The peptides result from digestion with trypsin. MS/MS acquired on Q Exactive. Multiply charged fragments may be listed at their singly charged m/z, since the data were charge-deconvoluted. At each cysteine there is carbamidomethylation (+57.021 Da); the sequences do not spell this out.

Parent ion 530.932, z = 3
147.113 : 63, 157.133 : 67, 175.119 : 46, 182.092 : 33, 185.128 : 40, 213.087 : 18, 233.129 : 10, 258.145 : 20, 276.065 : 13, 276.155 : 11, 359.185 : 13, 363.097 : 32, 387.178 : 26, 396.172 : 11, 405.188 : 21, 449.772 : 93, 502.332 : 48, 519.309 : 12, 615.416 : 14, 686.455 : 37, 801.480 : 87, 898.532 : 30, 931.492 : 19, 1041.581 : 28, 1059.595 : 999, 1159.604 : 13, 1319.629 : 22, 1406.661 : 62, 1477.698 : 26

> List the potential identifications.
1) LASCDIEHYLLEK, 99%

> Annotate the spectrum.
{"147.113": "y1 +K", "276.155": "y2 +E", "931.492": "y7", "1159.604": "y9 +DI", "1319.629": "y10 +C", "1406.661": "y11 +S", "1477.698": "y12 +A", "185.128": "b2 +LA", "258.145": "y2-18", "157.133": "a2", "363.097": "int. SCD"}

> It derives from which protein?
Myosin-1 (myo-1, P02567), residues 256 to 268; it is shared, with other genes numbering 1.

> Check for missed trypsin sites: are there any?
Missed cleavages: none.

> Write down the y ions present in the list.
y1, y2, y7, y9, y10, y11 and y12.

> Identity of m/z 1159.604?
The ion at m/z 1159.604 is y9, corresponding to the last 9 residues (DIEHYLLEK), charge 1+.